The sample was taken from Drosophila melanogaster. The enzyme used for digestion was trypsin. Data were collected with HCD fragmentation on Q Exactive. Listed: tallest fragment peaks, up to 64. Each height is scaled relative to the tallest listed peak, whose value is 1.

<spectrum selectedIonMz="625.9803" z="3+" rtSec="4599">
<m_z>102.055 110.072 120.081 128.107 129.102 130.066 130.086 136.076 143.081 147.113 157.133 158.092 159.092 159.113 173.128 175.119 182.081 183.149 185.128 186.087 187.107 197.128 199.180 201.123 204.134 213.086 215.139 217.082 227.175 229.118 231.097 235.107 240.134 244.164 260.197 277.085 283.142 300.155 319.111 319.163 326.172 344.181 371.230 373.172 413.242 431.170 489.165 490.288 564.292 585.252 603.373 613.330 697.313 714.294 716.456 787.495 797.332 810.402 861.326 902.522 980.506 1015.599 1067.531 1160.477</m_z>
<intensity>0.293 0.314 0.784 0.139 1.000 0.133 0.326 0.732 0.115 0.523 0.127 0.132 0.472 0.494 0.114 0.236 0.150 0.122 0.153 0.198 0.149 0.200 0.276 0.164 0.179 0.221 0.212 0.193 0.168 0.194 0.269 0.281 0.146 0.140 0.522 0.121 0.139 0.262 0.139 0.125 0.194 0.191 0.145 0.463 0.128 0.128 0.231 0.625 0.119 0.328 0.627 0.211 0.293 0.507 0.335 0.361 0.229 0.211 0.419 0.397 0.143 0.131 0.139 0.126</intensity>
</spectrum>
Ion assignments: 147.113 is y1, 260.197 is y2, 490.288 is y4, 603.373 is y5, 716.456 is y6, 787.495 is y7, 902.522 is y8, 1015.599 is y9, 373.172 is b3, 585.252 is b5, 714.294 is b6, 861.326 is b7, 431.170 is b7++, 1160.477 is b10, 129.102 is y1-H2O, 130.086 is y1-NH3, 371.230 is y3-H2O, 240.134 is b2-H2O, 797.332 is b7-CH4SO, 300.155 is int LDA, 326.172 is int ITE-H2O, 344.181 is int ITE, 413.242 is int LDAL, 489.165 is int PDEM[Oxidation], 102.055 is imm E
Proposed peptide: KEDPDEM[Oxidation]LDALITEIK
Reliability: 99%
Mods: oxidation on M7; Molecular formula: C80H134N18O31S; Calculated monoisotopic mass: 1874.9183 Da; Precursor error: +0.4 ppm; Explained intensity: 50%; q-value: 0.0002; Source protein: RNA polymerase I subunit F (Polr1F, Q9VM72); Protein's organism: Drosophila melanogaster; Measured neutral mass: 1874.919 Da; Order not fixed by the main ion series: K1-D3, P4-D5, T13-E14